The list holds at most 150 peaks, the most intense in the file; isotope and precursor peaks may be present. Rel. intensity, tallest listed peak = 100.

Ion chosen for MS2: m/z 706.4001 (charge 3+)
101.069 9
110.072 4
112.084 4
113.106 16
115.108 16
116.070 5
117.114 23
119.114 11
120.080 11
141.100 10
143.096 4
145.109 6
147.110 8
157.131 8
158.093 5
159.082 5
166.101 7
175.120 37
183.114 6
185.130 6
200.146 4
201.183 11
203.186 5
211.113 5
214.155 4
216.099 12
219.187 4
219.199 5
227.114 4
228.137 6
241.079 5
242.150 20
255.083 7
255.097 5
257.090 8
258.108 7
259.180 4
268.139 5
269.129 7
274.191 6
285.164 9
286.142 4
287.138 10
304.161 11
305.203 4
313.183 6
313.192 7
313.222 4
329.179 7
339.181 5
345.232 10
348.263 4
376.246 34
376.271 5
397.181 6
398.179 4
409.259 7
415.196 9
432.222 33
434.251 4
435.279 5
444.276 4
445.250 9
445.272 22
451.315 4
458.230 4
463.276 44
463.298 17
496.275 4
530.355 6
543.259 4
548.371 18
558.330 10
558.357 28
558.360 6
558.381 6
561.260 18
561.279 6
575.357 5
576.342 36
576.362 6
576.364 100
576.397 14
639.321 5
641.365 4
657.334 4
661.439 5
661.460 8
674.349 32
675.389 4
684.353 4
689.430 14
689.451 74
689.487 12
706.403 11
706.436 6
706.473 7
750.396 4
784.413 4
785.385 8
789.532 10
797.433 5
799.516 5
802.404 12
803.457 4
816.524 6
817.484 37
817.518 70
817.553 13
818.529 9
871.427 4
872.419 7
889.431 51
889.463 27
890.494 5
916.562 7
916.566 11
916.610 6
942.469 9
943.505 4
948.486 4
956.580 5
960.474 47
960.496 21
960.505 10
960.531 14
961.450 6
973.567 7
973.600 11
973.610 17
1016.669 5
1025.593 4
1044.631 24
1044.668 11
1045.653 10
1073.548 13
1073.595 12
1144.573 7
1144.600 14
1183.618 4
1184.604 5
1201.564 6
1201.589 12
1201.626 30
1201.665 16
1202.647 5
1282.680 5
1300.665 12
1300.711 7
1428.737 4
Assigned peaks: 576.364 (b3), 689.451 (b4), 817.518 (b5), 889.431 (y7), 960.474 (y8), 463.276 (b2), 175.120 (y1), 376.246 (b1), 432.222 (y3), 674.349 (y5), 1201.626 (y11), 558.357 (b3-H2O), 1044.631 (b8), 117.114 (tag reporter), 445.272 (b2-H2O), 242.150 (internal LQ), 548.371 (a3), 561.260 (y4), 113.106 (tag reporter), 115.108 (tag reporter), 1144.600 (y10), 1073.548 (y9), 1300.665 (y12), 216.099 (internal SQ), 802.404 (y6), 119.114 (tag reporter), 706.403 (precursor³⁺), 916.566 (b6), 973.600 (b7), 304.161 (y2), 287.138 (y2-NH3), 415.196 (y3-NH3), 942.469 (y8-H2O), 785.385 (y6-NH3), 329.179 (internal SQL), 258.108 (internal EQ), 872.419 (y7-NH3), 185.130 (internal AL), 435.279 (a2), 956.580 (b7-NH3), 158.093 (y1-NH3), 1184.604 (y11-NH3), 1282.680 (y12-H2O), 1183.618 (y11-H2O), 543.259 (y4-H2O), 871.427 (y7-H2O), 1428.737 (y13), 214.155 (internal LQ-CO)
Putative IDs:
1. [iTRAQ8plex]-ASLLQVGALASQLEQER: 0.99
Modified residues: an iTRAQ 8-plex tag on the N-terminus | Formula: C84[13C]7H157N26[15N]O30 | Calculated mass: 2116.1795 Da | Intensity explained: 55% | Backbone bonds with an ion: 16 of 16 | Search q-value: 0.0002 | From protein: PH domain-containing protein (MPRIP, A0ABI7YER9) | Location: 1359-1375 | Protein's organism: Felis catus | Stretches of unproven order: none

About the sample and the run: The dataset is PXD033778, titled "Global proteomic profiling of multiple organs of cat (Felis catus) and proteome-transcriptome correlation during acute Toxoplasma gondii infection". Source organism: Felis catus. Experimental condition: time: 7 days post-infection. Proteins were digested with trypsin. Acquisition was done on TripleTOF 5600.